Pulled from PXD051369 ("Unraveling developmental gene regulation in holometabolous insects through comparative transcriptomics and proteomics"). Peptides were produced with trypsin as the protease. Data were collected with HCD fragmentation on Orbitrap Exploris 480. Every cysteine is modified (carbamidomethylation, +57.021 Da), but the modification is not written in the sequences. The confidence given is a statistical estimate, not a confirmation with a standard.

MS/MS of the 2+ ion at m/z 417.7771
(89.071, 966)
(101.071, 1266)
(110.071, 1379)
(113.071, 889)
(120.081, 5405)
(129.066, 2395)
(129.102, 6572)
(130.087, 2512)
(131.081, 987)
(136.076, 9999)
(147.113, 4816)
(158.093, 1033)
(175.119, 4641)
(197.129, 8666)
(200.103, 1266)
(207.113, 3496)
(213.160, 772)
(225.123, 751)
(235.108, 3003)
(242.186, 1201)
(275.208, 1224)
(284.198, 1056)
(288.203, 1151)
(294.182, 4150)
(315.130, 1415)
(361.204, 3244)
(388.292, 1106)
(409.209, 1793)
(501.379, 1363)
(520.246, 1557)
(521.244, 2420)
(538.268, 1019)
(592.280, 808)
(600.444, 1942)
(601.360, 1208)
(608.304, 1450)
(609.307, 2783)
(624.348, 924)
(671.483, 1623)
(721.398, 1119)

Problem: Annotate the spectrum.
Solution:
* 147.113 = y1 +K
* 275.208 = y2 +K
* 388.292 = y3 +L
* 501.379 = y4 +I
* 600.444 = y5 +V
* 671.483 = y6 +A
* 235.108 = b2 +YA
* 129.102 = y1-H2O
* 130.087 = y1-NH3
* 207.113 = a2
* 284.198 = int(AVI)
* 136.076 = Y immonium

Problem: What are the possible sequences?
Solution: YAVILKK
Confidence in the match: 99%

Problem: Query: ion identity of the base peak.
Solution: The peak at m/z 136.076 comes from Y immonium, that is, the immonium ion of tyrosine.

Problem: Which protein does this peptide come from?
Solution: Phenoloxidase-activating factor 2 (733001, Q1HPQ5), residues 287 to 293.